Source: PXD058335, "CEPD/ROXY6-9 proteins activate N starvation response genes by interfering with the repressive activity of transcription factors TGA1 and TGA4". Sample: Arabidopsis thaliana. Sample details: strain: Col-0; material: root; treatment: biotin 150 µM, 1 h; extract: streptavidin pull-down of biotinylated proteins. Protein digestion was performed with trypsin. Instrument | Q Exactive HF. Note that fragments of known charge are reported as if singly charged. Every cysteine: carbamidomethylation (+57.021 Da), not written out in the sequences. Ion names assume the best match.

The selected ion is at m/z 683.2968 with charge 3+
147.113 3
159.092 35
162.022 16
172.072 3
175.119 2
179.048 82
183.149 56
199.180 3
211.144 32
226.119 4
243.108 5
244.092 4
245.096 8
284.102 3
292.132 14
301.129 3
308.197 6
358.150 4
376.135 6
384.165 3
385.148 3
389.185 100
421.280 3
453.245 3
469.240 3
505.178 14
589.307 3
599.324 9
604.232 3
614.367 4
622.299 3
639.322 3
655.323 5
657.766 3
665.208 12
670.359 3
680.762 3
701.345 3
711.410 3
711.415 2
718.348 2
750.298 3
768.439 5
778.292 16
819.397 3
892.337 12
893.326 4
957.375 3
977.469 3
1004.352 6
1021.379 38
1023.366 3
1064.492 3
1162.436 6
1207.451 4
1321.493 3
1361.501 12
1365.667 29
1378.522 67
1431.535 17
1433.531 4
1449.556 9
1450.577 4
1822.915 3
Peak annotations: 179.048 y1 | 292.132 y2 | 389.185 y3 | 599.324 y5 | 670.359 y6 | 245.096 b2 | 376.135 b3 | 505.178 b4 | 665.208 b5 | 778.292 b6 | 892.337 b7 | 1021.379 b8 | 1207.451 b9 | 1321.493 b10 | 1378.522 b11 | 1449.556 b12 | 1365.667 y12-H2O | 957.375 b8-CH4SO | 1004.352 b8-NH3 | 1361.501 b11-NH3 | 750.298 a6 | 172.072 internal NG | 183.149 internal PI-CO | 211.144 internal PI | 226.119 internal GAP | 243.108 internal NGA | 244.092 internal NE | 301.129 internal WN | 308.197 internal PIP | 358.150 internal WNG | 421.280 internal PIPI | 159.092 Imm-W
Proposed sequence: PM[Oxidation]MECLNEWNGAPIPIC
Probability correct: 95%
Modified residues: oxidation on M2
Chemical formula: C87H134N22O27S4
Mass error: +0.7 ppm
Cleavage: one end was not made by the enzyme
Order not shown by the fragments: P1-M2, P13-I14